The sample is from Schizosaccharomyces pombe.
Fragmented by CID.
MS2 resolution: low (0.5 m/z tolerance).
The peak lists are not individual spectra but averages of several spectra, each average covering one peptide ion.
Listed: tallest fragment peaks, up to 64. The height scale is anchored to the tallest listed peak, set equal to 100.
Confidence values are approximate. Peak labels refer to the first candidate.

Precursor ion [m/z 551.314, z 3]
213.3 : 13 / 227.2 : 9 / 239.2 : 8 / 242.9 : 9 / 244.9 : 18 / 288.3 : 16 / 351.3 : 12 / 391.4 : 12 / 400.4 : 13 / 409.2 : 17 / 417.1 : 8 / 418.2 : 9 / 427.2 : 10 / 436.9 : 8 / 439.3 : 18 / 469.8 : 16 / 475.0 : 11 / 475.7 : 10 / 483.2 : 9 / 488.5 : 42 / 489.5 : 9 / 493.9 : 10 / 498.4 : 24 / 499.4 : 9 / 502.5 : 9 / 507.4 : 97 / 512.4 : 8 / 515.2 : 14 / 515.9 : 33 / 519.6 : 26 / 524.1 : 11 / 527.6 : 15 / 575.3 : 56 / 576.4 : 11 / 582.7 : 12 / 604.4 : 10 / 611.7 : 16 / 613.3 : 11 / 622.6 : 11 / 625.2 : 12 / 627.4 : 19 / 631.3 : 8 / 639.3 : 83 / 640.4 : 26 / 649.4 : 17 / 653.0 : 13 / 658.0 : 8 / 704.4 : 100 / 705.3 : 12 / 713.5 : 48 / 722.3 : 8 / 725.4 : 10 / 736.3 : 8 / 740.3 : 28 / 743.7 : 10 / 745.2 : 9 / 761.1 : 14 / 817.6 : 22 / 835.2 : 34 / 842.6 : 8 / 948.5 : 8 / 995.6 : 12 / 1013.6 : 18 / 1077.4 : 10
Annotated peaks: 227.2: b(2); 244.9: y(4)^2; 288.3: y(5)^2; 391.4: y(3); 427.2: b(4); 475.0: b(9)^2; 488.5: y(4); 489.5: y(4) 13C; 507.4: y(9)^2; 575.3: y(5); 576.4: y(5) 13C; 613.3: y(11)^2; 622.6: b(12)-H2O^2; 631.3: b(12)^2; 639.3: b(6); 640.4: b(6) 13C; 704.4: y(6); 705.3: y(6) 13C; 713.5: y(13)^2; 817.6: y(7) or b(8)-H2O; 948.5: b(9); 1013.6: y(9)
Match: ILEALVPVLESPESR
Chance of being right: 99%
Source protein: Importin subunit beta-3 (sal3, O74476)
Taxon: Schizosaccharomyces pombe
Order taken from the database: E3-A4, L5-V6, P7-L9, E13-R15